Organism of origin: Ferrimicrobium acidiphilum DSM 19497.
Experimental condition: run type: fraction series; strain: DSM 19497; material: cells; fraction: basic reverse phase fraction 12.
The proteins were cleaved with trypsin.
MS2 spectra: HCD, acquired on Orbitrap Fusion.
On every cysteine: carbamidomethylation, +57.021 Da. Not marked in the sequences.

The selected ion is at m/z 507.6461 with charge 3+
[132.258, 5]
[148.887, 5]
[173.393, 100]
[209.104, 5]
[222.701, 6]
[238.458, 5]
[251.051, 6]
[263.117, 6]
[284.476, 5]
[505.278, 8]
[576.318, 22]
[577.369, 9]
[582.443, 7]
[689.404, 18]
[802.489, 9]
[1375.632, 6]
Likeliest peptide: AAPIPAVVILAGVMAK
Probability correct: 90%
Modifications: none
Elemental formula: C71H125N17O17S
Theoretical neutral mass: 1519.9160 Da
Explained intensity: 29%
Bond coverage: 4 of 15
Protein match: NADH-quinone oxidoreductase subunit M (nuoM, A0A0D8FWL1)
Location: 240-255
Protein's organism: Ferrimicrobium acidiphilum
Precursor neutral mass: 1519.916 Da
Residues the ladder does not order: A1-V8, G12-K16
Fragment ions: y5 = 505.278; y6 = 576.318; internal PIPAVV = 577.369; y7 = 689.404; y8 = 802.489